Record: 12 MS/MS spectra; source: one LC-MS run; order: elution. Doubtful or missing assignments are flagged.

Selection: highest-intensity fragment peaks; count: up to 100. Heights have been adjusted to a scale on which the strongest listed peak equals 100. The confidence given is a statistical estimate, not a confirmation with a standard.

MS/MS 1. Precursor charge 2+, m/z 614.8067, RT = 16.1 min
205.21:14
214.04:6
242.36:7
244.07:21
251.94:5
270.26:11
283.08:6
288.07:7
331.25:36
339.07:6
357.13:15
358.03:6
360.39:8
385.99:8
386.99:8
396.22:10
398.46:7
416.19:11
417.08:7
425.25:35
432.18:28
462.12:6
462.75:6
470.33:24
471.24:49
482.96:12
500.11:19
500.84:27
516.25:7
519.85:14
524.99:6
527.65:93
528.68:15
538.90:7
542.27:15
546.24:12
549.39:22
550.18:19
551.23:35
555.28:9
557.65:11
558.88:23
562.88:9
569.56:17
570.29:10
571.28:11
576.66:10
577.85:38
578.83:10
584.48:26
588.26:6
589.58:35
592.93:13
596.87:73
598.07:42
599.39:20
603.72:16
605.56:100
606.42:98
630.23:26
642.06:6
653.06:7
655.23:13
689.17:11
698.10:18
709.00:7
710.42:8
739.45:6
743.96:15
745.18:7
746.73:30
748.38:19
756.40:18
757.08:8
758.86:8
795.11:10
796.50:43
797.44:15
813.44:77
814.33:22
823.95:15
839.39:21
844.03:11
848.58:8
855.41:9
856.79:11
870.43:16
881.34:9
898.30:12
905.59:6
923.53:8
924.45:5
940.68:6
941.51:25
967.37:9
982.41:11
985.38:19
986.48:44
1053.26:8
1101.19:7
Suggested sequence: SSLQGNSSHSPK
Reliability: 98%
Mods: none; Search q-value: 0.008
Explained peaks:
y2: 244.07
b3-18: 270.26
b3: 288.07
y3: 331.25
b4: 416.19
y9^2+: 471.24
y10^2+: 527.65
y5: 555.28
b6-17: 570.29
y11^2+: 571.28
precursor-18^2+: 605.56
y7-17: 739.45
y7: 756.40
y8: 813.44
y8 13C: 814.33
b9-17: 881.34
b9: 898.30
y9: 941.51
b10-18: 967.37
b10: 985.38

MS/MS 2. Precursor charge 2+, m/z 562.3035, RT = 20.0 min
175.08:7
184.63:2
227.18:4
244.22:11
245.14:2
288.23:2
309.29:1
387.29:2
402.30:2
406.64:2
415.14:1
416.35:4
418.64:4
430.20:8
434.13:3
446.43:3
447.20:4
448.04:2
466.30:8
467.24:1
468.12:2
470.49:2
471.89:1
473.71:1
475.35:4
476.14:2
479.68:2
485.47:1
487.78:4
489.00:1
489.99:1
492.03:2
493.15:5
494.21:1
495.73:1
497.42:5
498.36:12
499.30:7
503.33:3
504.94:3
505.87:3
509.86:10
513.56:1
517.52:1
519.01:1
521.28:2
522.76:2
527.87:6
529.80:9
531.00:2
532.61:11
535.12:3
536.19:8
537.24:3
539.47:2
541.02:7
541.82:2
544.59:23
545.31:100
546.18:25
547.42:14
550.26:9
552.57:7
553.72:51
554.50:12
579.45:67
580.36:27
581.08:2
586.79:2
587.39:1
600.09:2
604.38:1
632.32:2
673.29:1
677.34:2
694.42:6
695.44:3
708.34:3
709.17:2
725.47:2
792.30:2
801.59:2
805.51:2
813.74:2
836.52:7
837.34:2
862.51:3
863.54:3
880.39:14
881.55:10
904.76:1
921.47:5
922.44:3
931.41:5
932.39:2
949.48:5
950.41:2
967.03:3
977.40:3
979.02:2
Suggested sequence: SRGEDYKLR
Reliability: 95%
Mods: none; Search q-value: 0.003
Explained peaks:
y1: 175.08
b2-17: 227.18
b2: 244.22
y2: 288.23
y3: 416.35
b4: 430.20
y8-18^2+: 509.86
b5: 545.31
b5 13C: 546.18
precursor-18^2+: 553.72
y4: 579.45
y4 13C: 580.36
y5: 694.42
y5 13C: 695.44
b6: 708.34
b6 13C: 709.17
b7: 836.52
b7 13C: 837.34
y7-18: 862.51
y7: 880.39
b8: 949.48
b8 13C: 950.41

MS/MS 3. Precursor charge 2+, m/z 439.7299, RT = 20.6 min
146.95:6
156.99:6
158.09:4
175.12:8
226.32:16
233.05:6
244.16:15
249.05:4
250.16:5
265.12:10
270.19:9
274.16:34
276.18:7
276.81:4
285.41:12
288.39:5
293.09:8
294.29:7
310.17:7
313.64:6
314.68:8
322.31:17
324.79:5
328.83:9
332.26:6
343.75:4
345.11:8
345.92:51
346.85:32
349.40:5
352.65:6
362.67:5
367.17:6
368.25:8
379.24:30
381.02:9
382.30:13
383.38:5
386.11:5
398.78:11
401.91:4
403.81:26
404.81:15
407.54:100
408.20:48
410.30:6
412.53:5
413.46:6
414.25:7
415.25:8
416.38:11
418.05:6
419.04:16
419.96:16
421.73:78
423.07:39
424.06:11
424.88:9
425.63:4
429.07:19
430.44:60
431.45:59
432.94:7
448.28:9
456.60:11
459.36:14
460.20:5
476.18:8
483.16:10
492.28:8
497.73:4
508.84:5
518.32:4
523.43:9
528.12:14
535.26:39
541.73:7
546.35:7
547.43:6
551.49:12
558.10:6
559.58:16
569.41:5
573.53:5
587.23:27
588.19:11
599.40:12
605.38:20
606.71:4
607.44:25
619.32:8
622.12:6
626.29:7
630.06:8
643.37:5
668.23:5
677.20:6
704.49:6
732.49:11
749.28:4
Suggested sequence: no confident match

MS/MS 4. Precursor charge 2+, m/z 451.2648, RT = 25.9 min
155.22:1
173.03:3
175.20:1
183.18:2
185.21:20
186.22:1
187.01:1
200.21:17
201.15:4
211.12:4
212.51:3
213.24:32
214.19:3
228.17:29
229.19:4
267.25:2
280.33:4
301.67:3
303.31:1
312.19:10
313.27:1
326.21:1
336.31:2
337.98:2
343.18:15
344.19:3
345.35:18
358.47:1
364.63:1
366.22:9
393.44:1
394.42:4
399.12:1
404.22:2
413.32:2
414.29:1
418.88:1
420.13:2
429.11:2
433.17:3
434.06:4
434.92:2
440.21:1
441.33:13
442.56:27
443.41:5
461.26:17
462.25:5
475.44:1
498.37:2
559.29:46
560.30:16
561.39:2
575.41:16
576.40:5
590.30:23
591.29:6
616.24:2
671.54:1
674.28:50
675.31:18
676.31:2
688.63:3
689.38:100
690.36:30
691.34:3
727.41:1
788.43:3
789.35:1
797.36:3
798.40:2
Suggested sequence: IVVEGTQR
Reliability: 98%
Mods: none; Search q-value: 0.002
Explained peaks:
a2: 185.21
b2: 213.24
b3: 312.19
y6^2+: 345.35
y3: 404.22
a4: 413.32
b4: 441.33
precursor-18^2+: 442.56
y4: 461.26
y4 13C: 462.25
y5: 590.30
y5 13C: 591.29
y6: 689.38
y6 13C: 690.36
y7: 788.43
y7 13C: 789.35

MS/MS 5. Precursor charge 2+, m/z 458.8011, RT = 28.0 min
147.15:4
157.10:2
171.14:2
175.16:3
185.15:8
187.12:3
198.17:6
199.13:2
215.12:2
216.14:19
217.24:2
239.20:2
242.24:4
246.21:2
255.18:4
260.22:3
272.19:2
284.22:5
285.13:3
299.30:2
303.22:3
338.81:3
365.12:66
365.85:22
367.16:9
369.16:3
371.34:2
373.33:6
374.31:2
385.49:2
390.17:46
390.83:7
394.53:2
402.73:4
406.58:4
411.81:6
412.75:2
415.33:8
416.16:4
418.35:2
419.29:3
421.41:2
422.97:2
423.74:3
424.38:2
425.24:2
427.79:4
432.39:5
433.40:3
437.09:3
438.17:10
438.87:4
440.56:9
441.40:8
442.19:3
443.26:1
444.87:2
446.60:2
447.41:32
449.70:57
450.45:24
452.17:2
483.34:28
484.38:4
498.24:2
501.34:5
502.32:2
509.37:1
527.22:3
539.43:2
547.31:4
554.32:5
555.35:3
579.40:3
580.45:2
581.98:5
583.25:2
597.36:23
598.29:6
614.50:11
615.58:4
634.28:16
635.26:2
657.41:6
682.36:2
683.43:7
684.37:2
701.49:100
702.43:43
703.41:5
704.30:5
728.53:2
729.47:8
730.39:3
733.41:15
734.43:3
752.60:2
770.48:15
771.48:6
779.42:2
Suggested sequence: SKSLQLIK
Reliability: 50%
Alternatives: SKSIQLIK (50%)
The I/L forms fit the peaks equally well.
Explained peaks under the best match:
y1: 147.15
b2-18: 198.17
b2: 216.14
y2: 260.22
b3: 303.22
y3: 373.33
y3 13C: 374.31
precursor-18^2+: 449.70
y4-18: 483.34
y4: 501.34
y4 13C: 502.32
y5-17: 597.36
y5-17 13C: 598.29
y5: 614.50
y5 13C: 615.58
b6: 657.41
y6-18: 683.43
y6: 701.49
y6 13C: 702.43
b7: 770.48
b7 13C: 771.48

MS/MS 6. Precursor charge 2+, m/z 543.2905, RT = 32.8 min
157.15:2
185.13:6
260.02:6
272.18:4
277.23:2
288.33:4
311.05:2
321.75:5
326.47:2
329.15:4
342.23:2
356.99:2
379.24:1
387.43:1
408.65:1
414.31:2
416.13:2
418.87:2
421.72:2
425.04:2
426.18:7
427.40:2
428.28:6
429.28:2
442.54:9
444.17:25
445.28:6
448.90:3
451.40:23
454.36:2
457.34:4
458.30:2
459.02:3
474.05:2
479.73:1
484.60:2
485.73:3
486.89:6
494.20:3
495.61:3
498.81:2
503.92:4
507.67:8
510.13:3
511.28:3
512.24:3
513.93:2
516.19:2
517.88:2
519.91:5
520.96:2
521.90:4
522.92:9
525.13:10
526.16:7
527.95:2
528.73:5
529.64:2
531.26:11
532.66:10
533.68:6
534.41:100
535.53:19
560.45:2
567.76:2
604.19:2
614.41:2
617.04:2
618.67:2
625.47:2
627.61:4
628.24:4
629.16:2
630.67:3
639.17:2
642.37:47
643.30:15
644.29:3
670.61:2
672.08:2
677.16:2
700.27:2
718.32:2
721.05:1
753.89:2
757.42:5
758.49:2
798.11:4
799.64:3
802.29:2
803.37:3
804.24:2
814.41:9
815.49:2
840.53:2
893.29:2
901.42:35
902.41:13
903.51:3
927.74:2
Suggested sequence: no peptide assigned

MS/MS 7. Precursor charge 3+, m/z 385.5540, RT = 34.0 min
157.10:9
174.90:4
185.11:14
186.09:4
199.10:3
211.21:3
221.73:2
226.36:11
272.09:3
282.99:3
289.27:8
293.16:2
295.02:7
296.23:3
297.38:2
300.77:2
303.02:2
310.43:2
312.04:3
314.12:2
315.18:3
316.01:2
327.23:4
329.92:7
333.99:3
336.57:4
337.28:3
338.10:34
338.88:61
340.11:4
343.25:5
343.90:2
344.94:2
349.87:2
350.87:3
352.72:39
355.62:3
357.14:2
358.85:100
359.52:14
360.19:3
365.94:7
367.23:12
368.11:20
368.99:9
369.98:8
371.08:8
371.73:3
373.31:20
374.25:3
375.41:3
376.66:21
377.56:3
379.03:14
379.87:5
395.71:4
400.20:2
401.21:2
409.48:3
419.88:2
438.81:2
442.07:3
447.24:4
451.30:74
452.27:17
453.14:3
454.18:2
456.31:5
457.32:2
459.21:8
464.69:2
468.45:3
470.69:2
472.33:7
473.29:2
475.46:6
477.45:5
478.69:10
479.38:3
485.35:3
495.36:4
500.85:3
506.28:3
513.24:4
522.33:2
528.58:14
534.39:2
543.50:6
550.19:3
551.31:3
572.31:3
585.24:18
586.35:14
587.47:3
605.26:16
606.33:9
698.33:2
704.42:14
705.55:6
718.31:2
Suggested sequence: VARDYVIYR
Reliability: 90%
Mods: none; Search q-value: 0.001
Explained peaks:
y1-18: 157.10
y3^2+: 226.36
b3: 327.23
y2: 338.10
b6^2+ or y8^3+: 352.72
y3: 451.30
y3 13C: 452.27
y8^2+: 528.58
b5: 605.26
b6: 704.42
b6 13C: 705.55

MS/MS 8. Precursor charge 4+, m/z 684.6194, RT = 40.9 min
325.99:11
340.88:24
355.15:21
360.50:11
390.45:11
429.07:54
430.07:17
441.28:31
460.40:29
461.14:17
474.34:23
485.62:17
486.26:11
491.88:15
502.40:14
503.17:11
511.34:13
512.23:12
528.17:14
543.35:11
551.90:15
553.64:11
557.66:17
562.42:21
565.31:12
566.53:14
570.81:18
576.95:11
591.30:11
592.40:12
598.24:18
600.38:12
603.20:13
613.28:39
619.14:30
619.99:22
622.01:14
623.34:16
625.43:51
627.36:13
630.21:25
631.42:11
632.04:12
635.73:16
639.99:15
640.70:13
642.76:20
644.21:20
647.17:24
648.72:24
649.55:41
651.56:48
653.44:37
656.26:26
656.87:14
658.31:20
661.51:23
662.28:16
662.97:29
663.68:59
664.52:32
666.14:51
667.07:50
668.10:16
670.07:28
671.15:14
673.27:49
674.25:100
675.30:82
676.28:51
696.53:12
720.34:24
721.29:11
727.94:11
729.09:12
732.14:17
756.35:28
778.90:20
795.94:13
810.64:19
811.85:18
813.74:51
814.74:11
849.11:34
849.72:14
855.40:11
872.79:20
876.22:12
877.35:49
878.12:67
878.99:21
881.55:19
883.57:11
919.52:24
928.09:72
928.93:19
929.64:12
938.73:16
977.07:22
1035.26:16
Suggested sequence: RLIEIANATGADAISHGATGKGNDQVR
Reliability: 99%
Mods: none; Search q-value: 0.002
Explained peaks:
b8^2+: 441.28
y19^3+: 619.14
b5: 625.43
y13^2+: 663.68
b6 or b14-18^2+: 696.53
y14^2+: 720.34
y16^2+: 813.74
y17^2+: 849.11
y18^2+: 877.35
b8 or b18^2+: 881.55
y19^2+: 928.09

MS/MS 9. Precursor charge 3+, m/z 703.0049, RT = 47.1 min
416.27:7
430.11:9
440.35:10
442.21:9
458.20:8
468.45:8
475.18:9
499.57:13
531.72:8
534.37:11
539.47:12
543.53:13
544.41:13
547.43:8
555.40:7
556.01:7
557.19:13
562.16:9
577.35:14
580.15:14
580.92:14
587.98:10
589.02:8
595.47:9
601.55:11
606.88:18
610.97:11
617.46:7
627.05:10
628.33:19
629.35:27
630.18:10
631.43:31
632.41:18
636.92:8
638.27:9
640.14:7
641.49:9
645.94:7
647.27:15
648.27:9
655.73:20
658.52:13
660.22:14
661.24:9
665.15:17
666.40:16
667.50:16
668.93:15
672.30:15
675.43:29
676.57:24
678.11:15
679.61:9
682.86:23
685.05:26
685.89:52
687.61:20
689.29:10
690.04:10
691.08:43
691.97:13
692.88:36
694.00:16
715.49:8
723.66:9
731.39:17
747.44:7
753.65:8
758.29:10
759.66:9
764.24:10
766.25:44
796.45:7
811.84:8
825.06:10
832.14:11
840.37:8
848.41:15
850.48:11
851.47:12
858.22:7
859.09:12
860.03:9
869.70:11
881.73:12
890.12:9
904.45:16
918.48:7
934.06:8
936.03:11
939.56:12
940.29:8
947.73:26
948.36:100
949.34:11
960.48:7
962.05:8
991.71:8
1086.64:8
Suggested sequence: unidentified

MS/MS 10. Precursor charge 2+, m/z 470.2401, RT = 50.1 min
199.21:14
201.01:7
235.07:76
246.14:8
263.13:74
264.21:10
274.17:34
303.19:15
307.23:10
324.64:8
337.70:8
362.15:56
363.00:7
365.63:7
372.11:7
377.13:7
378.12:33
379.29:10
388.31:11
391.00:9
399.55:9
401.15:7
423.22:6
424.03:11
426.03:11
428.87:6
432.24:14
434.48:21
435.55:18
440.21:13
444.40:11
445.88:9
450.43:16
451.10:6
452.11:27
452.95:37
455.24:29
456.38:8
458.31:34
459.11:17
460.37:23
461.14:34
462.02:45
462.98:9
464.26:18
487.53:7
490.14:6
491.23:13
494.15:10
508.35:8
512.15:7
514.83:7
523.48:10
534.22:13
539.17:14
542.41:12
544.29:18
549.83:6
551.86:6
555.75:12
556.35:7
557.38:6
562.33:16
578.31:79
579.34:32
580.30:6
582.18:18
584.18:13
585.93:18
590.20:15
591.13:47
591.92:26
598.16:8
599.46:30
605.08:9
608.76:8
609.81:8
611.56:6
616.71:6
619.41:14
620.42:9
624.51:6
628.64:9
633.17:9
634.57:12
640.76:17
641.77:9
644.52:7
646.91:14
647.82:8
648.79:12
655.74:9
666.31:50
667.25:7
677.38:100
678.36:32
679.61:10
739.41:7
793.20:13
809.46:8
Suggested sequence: DFVSLAC(cam)K
Reliability: 80%
Explained peaks:
a2: 235.07
b2: 263.13
y2: 307.23
b3: 362.15
b3 13C: 363.00
y3: 378.12
y3 13C: 379.29
precursor-18^2+: 461.14
y4: 491.23
b5-18: 544.29
b5: 562.33
y5: 578.31
y5 13C: 579.34
y6: 677.38
y6 13C: 678.36

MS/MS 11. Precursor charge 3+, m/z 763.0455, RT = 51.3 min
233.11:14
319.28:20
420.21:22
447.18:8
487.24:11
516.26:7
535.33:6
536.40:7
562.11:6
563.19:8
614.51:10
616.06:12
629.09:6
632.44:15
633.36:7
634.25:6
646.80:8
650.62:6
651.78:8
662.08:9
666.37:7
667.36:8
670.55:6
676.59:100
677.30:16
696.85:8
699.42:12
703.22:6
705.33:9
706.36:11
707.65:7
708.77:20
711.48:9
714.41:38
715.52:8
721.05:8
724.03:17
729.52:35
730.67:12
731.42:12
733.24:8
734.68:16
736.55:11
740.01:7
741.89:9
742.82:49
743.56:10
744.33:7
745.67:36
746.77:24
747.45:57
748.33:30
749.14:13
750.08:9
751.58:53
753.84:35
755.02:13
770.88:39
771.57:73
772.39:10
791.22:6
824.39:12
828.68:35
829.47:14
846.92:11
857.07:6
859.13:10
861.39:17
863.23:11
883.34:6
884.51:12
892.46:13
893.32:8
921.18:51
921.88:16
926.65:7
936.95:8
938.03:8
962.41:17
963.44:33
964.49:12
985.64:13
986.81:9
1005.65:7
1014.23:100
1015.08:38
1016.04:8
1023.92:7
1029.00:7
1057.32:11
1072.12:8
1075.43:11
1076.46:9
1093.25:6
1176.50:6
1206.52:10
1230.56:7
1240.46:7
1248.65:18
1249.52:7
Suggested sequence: FIGEGKDPWGGYRAGFEGSTR
Reliability: 99%
Mods: none; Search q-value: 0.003
Explained peaks:
y4: 420.21
b4: 447.18
b10-18^2+: 535.33
y17^3+ or b6-18: 614.51
b6: 632.44
b6 13C: 633.36
y19^3+: 676.59
b20^3+: 705.33
y20^3+: 714.41
b7: 747.45
b7 13C: 748.33
y14^2+: 770.88
y8: 824.39
y15^2+: 828.68
y16^2+: 892.46
y17^2+: 921.18
b18^2+: 963.44
y18^2+: 985.64
y19^2+: 1014.23
b20^2+: 1057.32

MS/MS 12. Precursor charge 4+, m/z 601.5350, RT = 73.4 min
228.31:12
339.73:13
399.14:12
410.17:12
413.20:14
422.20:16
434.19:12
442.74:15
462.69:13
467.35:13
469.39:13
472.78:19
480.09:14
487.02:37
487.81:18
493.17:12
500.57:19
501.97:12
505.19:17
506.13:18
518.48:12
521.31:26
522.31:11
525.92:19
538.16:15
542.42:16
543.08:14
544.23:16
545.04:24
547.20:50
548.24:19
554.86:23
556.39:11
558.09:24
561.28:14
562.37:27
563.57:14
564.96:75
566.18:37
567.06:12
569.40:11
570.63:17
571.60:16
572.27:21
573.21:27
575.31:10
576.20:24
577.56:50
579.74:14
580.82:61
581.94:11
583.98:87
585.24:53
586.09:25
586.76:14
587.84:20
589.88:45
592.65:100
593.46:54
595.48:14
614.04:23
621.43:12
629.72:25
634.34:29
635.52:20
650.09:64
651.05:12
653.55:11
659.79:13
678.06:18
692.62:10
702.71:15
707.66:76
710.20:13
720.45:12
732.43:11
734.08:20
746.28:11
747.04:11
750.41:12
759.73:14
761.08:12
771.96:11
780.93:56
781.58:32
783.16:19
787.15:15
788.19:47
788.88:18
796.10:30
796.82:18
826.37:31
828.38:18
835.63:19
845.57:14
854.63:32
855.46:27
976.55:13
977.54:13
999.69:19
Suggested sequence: QALDHMFFDGLEDAYFDRGR
Reliability: 85%
Mods: none; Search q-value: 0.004
Explained peaks:
y10^2+: 621.43
y11^2+ or y5: 650.09
y12^2+: 707.66
y13^2+: 780.93
b14^2+: 796.10
y14^2+: 854.63

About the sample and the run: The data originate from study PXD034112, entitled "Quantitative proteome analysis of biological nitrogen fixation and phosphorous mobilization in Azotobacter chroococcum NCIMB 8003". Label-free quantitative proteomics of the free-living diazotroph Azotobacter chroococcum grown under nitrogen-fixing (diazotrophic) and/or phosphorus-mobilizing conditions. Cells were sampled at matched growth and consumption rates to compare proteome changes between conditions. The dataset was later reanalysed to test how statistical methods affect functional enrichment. Cells washed in phosphate buffer, sonicated, proteins precipitated with 2D Clean-Up kit, resuspended in urea buffer; label-free LC-MS/MS on Orbitrap Fusion. Experimental condition: organism: Azotobacter chroococcum; strain: NCIMB 8003; material: cells. Protein digestion was performed with trypsin. The mass spectrometer used was Orbitrap Fusion, with CID as the fragmentation method. Fragment m/z values are accurate only to about 0.5.